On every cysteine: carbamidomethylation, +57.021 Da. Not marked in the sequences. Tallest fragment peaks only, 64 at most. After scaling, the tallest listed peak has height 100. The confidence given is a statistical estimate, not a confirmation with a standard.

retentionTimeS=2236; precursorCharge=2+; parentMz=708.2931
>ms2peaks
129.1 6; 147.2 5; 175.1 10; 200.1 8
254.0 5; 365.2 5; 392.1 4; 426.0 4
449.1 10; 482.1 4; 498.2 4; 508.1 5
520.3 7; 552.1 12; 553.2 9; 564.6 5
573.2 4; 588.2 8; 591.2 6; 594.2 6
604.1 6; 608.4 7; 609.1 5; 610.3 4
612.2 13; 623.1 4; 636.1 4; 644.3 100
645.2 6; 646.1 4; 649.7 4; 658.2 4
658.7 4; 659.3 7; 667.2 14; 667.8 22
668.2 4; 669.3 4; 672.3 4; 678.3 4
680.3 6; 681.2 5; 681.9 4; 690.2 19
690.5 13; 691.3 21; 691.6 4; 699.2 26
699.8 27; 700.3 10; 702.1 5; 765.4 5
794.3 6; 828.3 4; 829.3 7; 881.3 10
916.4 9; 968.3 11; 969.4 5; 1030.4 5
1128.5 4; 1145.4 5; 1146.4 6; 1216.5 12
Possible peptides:
1. QAADNSEM[+15.9949]TSAM[+15.9949]K	99%
Precursor error: +0.8 ppm; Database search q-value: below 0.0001; Protein match: Transcriptional regulator ATRX (Atrx, Q61687); Location: 377-389; Taxon: Mus musculus
Peaks accounted for:
| m/z | ion |
|---|---|
| 147.2 | y1 |
| 365.2 | y3 |
| 700.3 | y6 |
| 829.3 | y7 |
| 916.4 | y8 |
| 1030.4 | y9 |
| 1145.4 | y10 |
| 573.2 | y10^2 |
| 1216.5 | y11 |
| 644.3 | y12^2 |
| 200.1 | b2 |
| 129.1 | y1-H2O |
| 1128.5 | y10-NH3 |
| 254.0 | b3-NH3 |

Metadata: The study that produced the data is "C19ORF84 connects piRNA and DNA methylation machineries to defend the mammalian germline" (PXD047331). Source organism: Mus musculus. Digestion of the proteins employed trypsin. These are HCD spectra acquired on Orbitrap Fusion Lumos. Low-resolution MS/MS; allow 0.5 m/z on fragment masses.